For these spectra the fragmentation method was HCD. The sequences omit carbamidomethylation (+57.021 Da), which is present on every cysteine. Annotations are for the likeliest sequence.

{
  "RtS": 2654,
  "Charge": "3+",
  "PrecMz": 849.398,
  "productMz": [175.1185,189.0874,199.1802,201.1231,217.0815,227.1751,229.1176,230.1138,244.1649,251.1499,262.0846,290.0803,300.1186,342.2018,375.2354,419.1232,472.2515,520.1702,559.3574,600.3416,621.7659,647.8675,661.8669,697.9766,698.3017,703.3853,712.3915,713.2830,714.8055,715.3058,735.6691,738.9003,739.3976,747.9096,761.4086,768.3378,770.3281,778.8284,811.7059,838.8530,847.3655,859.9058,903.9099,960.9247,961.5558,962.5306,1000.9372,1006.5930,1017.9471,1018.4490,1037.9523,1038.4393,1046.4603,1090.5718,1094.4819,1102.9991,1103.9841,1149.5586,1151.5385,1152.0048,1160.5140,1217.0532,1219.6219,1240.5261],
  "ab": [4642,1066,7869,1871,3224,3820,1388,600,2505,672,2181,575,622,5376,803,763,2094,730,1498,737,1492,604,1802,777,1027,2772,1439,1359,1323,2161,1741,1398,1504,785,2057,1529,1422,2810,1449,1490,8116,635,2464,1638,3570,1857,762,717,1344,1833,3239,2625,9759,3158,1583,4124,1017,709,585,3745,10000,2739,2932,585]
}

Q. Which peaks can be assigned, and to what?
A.
175.12 y1
621.77 y10++
714.81 y11++
778.83 y12++
847.37 y13++
903.91 y14++
960.92 y15++
1017.95 y16++
1046.46 y17++
1103.00 y18++
735.67 y18+++
1160.51 y19++
1217.05 y20++
811.71 y20+++
227.18 b2
342.20 b3
770.33 y12-NH3++
838.85 y13-NH3++
1037.95 y17-NH3++
1094.48 y18-NH3++
1152.00 y19-NH3++
199.18 a2
201.12 int LD-CO
229.12 int LD
251.15 int IH
715.31 y11++ 13C
1018.45 y16++ 13C

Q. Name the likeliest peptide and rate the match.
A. ILDLGNNIHQWCGSNSNRYER
Reliability: 0.99
Probably co-isolated: SETCEEISSDALTVR (2+), giving b2 217.08, y3 375.24, y5 559.36, y7 761.41, y10 1090.57